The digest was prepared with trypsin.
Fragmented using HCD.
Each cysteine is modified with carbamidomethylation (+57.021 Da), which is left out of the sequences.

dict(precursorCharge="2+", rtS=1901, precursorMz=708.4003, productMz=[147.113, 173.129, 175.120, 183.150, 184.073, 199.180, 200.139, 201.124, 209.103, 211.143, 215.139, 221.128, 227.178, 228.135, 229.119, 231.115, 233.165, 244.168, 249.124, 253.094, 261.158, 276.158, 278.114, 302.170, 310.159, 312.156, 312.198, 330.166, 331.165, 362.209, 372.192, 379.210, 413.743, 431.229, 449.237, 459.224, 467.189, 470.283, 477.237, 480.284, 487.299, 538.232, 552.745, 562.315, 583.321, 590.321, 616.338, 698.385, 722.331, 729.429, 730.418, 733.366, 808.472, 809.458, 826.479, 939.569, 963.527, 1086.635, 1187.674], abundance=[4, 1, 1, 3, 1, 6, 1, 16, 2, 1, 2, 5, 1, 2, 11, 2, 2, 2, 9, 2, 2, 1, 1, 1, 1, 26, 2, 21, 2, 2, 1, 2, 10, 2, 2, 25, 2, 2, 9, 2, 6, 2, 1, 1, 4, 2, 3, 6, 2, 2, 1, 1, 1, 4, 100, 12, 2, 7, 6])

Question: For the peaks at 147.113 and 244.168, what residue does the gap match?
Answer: Delta = 97.055; match: proline (P) (residue mass 97.053).

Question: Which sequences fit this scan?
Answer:
* DITFIPIESRPK (99%)

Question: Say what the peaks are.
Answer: y7+ 826.479 | b3-H2O+ 312.156 | b4-H2O+ 459.224 | b3+ 330.166 | a2+ 201.124 | y8+ 939.569 | b2+ 229.119 | y7++ 413.743 | b4+ 477.237 | internal TF 249.124 | y9+ 1086.635 | y4+ 487.299 | y10+ 1187.674 | internal TF-CO 221.128 | y7-NH3+ 809.458 | y1+ 147.113 | internal PIESR 583.321 | y5+ 616.338 | internal IP-CO 183.150 | y8++ 470.283 | y6+ 729.429 | internal IT 215.139 | internal TF-H2O 231.115 | a4+ 449.237 | b5+ 590.321 | internal ITF 362.209 | y2+ 244.168 | internal IP 211.143 | y7-H2O+ 808.472 | a3+ 302.170

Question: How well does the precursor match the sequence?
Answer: Since the calculated m/z is 708.3983, the error works out to +2.8 ppm.

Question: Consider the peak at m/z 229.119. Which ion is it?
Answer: The ion observed at m/z 229.119 is b2+. It represents the first 2 residues (DI), charge 1+.

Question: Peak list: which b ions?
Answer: b2, b3, b4 and b5.